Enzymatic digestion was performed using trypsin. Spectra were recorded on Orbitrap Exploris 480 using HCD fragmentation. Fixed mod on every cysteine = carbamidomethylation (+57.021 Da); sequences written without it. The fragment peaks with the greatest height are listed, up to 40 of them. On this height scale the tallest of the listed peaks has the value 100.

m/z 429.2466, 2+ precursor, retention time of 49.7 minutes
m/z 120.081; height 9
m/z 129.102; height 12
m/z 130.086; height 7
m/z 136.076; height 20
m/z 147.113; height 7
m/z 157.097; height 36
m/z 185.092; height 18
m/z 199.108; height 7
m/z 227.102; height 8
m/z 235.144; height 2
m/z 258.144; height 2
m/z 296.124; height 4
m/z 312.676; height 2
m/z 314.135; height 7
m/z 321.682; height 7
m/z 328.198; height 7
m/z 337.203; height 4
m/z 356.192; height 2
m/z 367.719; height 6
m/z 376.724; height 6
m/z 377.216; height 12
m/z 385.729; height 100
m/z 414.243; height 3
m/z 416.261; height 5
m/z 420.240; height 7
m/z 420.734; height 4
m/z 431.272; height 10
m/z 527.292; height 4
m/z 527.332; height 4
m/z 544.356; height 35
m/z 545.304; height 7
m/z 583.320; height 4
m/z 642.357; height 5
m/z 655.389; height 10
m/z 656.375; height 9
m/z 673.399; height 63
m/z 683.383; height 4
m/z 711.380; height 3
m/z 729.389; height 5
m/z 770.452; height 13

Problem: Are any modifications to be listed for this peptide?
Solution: Modifications to report: none.

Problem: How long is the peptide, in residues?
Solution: The peptide has 7 residues.

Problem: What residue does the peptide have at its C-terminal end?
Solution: That is lysine (K).

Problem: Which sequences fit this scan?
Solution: SPELRQK 99%

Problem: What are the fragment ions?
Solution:
129.102 y1-H2O
130.086 y1-NH3
147.113 y1
157.097 a2
185.092 b2
199.108 internal-PE-CO
227.102 internal-PE
258.144 y2-NH3
296.124 b3-H2O
314.135 b3
328.198 y5-H2O^2
337.203 y5^2
356.192 b6^2
376.724 y6-H2O^2
377.216 y6-NH3^2
385.729 y6^2
414.243 y3-NH3
420.240 precursor-H2O^2
420.734 precursor-NH3^2
431.272 y3
527.292 internal-ELRQ
527.332 y4-NH3
544.356 y4
583.320 b5
655.389 y5-H2O
656.375 y5-NH3
673.399 y5
683.383 a6
711.380 b6
770.452 y6

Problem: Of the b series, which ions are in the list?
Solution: b2, b3, b5 and b6.

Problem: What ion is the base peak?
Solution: The ion at m/z 385.729 is y6^2, corresponding to the last 6 residues (PELRQK), charge 2+.